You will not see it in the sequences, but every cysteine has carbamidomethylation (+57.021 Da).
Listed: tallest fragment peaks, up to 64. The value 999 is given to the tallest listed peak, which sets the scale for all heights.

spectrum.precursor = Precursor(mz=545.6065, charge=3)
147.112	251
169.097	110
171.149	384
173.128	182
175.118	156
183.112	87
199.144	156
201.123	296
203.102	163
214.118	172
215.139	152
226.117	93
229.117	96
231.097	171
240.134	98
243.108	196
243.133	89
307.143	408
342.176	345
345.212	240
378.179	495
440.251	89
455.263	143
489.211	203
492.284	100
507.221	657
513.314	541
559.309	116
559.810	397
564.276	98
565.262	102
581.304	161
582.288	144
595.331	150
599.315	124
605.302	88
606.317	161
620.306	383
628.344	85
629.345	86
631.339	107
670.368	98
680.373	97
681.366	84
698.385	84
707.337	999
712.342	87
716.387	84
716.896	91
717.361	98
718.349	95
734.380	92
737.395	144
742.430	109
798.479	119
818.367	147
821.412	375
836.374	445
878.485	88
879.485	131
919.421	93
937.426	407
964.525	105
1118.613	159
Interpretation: VNQIGSVTESIQ[+0.9840]ACK 50%; alternatively VNQIGSVTESLQ[+0.9840]ACK 50%
I/L variants: identical fragment masses.
Peak labels (first sequence): y1 +K (147.112), y2 +C (307.143), y3 +A (378.179), y4 +Q[+0.9840] (507.221), y5 +I (620.306), y6 +S (707.337), y7 +E (836.374), y8 +T (937.426), b2 +VN (214.118), b3 +Q (342.176), b4 +I (455.263), b6 +GS (599.315), b7 +V (698.385), y4-H2O (489.211), y7-H2O (818.367), y8-H2O (919.421), b6-H2O (581.304), b6-NH3 (582.288), b7-H2O (680.373), int(VT-CO) (173.128), int(VT-H2O) (183.112), int(VT) (201.123), int(TE-CO) (203.102), int(IQ[+0.9840]-CO) (215.139), int(TE) (231.097), int(NQ) (243.108), int(IQ[+0.9840]) (243.133)

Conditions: The sample was obtained from Homo sapiens. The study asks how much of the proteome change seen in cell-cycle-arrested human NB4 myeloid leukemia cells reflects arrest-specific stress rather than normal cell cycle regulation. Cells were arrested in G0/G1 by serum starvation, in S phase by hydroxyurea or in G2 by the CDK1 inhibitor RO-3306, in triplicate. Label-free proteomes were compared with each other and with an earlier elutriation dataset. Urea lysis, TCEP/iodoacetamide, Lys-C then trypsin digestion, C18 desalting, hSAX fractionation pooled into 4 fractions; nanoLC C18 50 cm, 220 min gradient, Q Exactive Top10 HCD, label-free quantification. Sample details: strain: NB4; material: cells; medium: RPMI-1640; method: label-free nanoLC-MS/MS, Q Exactive, Top10 HCD. Digest: trypsin. Peptide fragmentation: HCD.